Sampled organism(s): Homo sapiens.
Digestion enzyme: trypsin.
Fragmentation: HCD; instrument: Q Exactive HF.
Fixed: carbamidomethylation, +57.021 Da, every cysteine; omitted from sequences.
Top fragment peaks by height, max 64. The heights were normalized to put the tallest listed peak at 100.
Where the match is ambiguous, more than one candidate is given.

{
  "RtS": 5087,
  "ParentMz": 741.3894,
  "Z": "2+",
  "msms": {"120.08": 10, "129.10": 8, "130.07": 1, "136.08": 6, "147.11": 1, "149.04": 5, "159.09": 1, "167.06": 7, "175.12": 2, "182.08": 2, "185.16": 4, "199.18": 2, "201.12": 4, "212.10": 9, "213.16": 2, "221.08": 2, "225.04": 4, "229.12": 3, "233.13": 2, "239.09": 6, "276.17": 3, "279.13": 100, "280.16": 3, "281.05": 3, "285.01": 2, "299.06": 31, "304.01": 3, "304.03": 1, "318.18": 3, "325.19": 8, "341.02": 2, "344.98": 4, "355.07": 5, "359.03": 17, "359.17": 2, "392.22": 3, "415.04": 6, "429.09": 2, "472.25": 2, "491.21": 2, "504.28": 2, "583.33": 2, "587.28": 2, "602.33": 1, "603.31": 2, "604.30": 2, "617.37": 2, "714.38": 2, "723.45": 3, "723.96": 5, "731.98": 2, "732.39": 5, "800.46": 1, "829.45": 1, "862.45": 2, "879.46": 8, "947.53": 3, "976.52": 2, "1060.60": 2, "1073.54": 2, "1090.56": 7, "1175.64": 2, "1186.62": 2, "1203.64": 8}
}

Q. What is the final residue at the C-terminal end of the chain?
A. Y, tyrosine.

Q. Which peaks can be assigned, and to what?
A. {"y1": 182.08, "y2": 279.13, "y3": 392.22, "y5": 603.31, "b2": 276.17, "b4": 504.28, "b5": 617.37, "b6": 732.39, "b7": 879.46, "b8": 976.52, "b9": 1090.56, "b10": 1203.64, "b10(2+)": 602.33, "b6-H2O": 714.38, "b9-NH3": 1073.54, "b10-NH3": 1186.62, "a10": 1175.64, "internal LD-CO": 201.12, "internal PN": 212.10, "internal LD": 229.12, "internal PNL": 325.19, "internal FPN": 359.17, "internal FPNL": 472.25, "internal DLDF": 491.21, "Imm-F": 120.08, "Imm-Y": 136.08}

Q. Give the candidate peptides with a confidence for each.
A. FKLDLDFPNLPY 0.99

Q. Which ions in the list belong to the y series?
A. y1, y2, y3 and y5.

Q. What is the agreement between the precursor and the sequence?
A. Since the calculated m/z is 741.3874, the error works out to +2.7 ppm.